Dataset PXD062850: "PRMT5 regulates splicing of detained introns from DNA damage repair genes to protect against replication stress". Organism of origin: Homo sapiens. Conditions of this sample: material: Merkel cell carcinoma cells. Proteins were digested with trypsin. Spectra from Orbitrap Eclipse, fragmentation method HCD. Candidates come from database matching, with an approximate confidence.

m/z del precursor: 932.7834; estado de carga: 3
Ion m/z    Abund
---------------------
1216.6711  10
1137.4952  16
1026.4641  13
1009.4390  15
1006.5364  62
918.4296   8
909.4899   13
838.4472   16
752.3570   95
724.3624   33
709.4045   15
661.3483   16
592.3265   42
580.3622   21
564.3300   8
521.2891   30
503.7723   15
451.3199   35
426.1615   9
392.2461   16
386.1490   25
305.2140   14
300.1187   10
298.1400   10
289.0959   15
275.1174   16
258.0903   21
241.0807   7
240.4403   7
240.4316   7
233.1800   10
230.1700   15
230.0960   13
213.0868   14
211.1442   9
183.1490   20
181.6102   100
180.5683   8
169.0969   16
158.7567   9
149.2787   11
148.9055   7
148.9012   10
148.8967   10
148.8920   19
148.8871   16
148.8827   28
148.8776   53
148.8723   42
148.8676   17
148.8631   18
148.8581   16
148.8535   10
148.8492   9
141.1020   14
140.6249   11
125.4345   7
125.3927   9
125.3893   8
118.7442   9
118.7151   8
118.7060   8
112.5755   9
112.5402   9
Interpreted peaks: 298.1400 = internal PAE, 300.1187 = internal PDS, 305.2140 = whole tag, 386.1490 = internal PC(+57.02)Q, 392.2461 = b1, 451.3199 = y1, 503.7723 = y6(2+), 521.2891 = b2, 564.3300 = a3, 580.3622 = y2, 592.3265 = b3, 709.4045 = y3, 724.3624 = a4, 752.3570 = b4, 838.4472 = y4, 909.4899 = y5, 1006.5364 = y6, 1009.4390 = b6, 1137.4952 = b7, 1216.6711 = y8
Candidate sequences:
  (+304.21)-SEAC(+57.02)PC(+57.02)QPDSGSPLPAEEEK(+304.21) - almost certain
PTMs: a TMTpro tag on the N-terminus, carbamidomethylation on C4, carbamidomethylation on C6 and a TMTpro tag on K20
Elemental formula: C104[13C]14H188N26[15N]4O43S2
Explained intensity: 42%
Protein's organism: Homo sapiens
Measured neutral mass: 2795.328 Da
Residues whose order the peaks leave open: P5-C6, P8-S12, P13-L14